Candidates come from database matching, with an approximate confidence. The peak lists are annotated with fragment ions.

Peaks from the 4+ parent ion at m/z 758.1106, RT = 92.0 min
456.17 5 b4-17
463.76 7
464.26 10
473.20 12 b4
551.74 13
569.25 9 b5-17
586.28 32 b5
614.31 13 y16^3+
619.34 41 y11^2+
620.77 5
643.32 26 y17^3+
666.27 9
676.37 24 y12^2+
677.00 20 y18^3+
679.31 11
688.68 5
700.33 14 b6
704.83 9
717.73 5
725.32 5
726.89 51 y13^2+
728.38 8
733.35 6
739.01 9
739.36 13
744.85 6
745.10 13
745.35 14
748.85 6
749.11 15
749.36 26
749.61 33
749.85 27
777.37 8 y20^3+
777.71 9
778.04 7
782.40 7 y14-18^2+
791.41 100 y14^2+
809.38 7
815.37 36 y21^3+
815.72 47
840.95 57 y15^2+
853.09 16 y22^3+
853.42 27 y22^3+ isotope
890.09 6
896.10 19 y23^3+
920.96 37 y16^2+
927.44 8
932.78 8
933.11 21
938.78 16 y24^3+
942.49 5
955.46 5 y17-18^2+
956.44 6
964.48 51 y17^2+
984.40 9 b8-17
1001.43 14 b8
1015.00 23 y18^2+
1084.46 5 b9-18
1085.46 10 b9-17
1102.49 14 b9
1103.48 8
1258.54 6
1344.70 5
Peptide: TNQEINDWTSC(+57.02)VETNPSQSHSLGIRR
Match confidence: 0.99
Not ruled out: none
Mods: carbamidomethylation on C11
Formula: C124H197N41O46S
Precursor mass error: +2.5 ppm
Matched intensity: 64%
Bond coverage: 13 of 25
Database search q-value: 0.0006
Protein's organism: Mus musculus
Stretches of unproven order: T1-N2, D7-W8, P16-R26

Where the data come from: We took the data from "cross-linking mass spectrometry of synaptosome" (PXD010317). Source organism: Mus musculus. Cross-linking mass spectrometry with the MS-cleavable cross-linker DSSO was used to map protein-protein interactions and complex architecture in synaptosome and microsome fractions from mouse hippocampus and cerebellum. Each preparation was fractionated by strong cation exchange and the later, higher-charged fractions were analysed by LC-MS. Experimental condition: run type: fraction series; strain: C57BL/6; material: cerebellum; extract: synaptosome fraction; treatment: DSSO cross-linking; fraction: SCX fraction 18. The protease here was trypsin. Fragmentation: CID; instrument: LTQ Orbitrap Elite.